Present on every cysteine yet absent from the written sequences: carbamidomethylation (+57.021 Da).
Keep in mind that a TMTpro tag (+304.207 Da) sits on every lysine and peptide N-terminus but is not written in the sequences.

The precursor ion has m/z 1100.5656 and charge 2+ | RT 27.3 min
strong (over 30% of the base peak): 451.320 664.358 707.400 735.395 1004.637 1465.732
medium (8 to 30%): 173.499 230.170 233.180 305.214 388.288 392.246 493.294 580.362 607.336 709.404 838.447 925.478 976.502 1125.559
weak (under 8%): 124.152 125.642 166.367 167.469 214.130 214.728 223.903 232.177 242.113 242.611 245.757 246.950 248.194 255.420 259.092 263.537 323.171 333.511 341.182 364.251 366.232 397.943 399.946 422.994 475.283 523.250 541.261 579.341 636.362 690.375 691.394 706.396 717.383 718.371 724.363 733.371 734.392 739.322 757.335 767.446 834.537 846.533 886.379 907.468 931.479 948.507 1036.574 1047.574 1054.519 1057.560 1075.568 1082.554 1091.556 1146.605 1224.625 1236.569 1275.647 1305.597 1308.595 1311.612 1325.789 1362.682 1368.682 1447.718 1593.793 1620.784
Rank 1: STNGAPGSVAESEEEK
Confidence in the match: firm
Modifications: only the fixed ones | Theoretical neutral mass: 2199.1152 Da | Mass error: +0.7 ppm | Share of listed intensity explained: 72% | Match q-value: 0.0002 | Precursor neutral mass: 2199.117 Da
Annotation:
ion	m/z
y1	451.32
y2	580.36
y3	709.40
y4	838.45
y5	925.48
y6	1054.52
y7	1125.56
y8	1224.63
y10	1368.68
y11	1465.73
y11^2+	733.37
y13	1593.79
b1	392.25
b2	493.29
b3	607.34
b4	664.36
b5	735.40
b8	976.50
b9	1075.57
b10	1146.61
b11	1275.65
b12	1362.68
y3-18	691.39
y5-18	907.47
y11-18	1447.72
y11-18^2+	724.36
b2-18	475.28
b5-18	717.38
b5-17	718.37
b9-18	1057.56
a1	364.25
a3	579.34
a4	636.36
a5	707.40
a8	948.51
a9	1047.57
precursor-18^2+	1091.56
PGS internal	242.11
EE internal	259.09
PGSV internal	341.18
PGSVAE internal	541.26
cleaved tag	305.21

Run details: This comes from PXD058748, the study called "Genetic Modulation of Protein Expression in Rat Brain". Species of origin: Rattus norvegicus. Sample conditions: material: whole brain. The proteins were cleaved with trypsin. Instrument: Orbitrap Fusion; fragmentation: HCD.